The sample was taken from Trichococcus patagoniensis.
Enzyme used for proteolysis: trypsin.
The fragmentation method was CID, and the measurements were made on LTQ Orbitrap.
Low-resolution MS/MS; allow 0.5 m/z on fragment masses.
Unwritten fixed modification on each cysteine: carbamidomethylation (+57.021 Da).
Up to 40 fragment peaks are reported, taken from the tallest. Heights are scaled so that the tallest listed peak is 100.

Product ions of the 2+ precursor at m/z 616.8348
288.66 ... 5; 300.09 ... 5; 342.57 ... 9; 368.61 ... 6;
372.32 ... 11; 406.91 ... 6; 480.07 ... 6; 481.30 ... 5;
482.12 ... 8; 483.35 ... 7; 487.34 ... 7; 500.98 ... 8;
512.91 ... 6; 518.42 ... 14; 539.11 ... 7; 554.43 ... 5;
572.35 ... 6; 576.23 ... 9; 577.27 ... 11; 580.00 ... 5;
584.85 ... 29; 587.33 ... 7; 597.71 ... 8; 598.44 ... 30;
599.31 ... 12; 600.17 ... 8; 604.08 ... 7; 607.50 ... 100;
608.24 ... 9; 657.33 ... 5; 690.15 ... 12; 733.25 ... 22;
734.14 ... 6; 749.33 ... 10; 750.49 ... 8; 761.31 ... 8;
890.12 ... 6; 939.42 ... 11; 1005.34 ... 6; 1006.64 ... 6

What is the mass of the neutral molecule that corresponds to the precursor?
1231.655 Da, calculated as (m/z − 1.00728) × 2.

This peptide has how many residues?
Residues: 11.

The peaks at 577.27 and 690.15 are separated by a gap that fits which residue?
The difference is 112.88, which corresponds to leucine or isoleucine (L/I), residue mass 113.08.

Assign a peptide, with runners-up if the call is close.
- KVDTVLGPEM[Oxidation]K | 0.98

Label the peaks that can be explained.
y5 = 577.27, y6 = 690.15, y9 = 1005.34, b9 = 939.42, precursor-H2O 2+ = 607.50

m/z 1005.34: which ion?
m/z 1005.34 is y9: the last 9 residues (DTVLGPEMK), charge 1+.

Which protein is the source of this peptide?
carbamoyl-phosphate synthase (glutamine-hydrolyzing) (C8U37_111116, A0A2T5IJQ4), residues 113 to 123; number of other genes with the same peptide: 1.

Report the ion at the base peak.
m/z 607.50 is precursor-H2O 2+: the whole peptide after loss of water.

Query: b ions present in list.
b9.